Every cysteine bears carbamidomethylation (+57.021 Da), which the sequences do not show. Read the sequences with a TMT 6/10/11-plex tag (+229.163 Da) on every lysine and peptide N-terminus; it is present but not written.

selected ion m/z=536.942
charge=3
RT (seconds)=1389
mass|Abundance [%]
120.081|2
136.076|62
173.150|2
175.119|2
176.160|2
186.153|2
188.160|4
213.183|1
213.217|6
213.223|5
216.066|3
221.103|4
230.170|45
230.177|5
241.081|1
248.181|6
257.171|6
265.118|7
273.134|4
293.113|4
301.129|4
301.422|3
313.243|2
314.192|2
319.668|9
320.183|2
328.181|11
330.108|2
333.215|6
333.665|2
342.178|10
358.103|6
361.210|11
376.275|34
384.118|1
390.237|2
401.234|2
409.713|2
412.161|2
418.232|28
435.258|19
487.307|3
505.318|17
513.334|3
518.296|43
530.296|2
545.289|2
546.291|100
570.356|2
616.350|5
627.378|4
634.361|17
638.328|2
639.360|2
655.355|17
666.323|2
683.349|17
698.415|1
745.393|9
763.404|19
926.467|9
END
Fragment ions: y1 (376.275), y2 (505.318), y3 (634.361), y4 (763.404), y5 (926.467), b1 (361.210), b2 (418.232), b3 (546.291), b4 (683.349), b4^2 (342.178), y2-H2O (487.307), y3-H2O (616.350), y4-H2O (745.393), b4-NH3 (666.323), b4-NH3^2 (333.665), a1 (333.215), a2 (390.237), a3 (518.296), a4 (655.355), int YE-CO (265.118), int HY-CO (273.134), int YE (293.113), int HY (301.129), imm(Y) (136.076), cleaved tag (230.170)
Interpretation: MGQHYEEEK
Assignment confidence: high, 99%
Modifications: only the fixed ones | Molecular formula: C64[13C]8H111N15[15N]2O22S | Backbone bonds with an ion: 8 of 8 | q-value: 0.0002 | Protein: Brain-enriched guanylate kinase-associated protein (Begain, Q68EF6) | Taxon: Mus musculus | Order not shown by the fragments: none

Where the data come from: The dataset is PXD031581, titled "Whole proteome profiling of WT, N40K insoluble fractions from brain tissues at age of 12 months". Taxon: Mus musculus. Enzyme used for proteolysis: trypsin. Acquired on Q Exactive HF with HCD.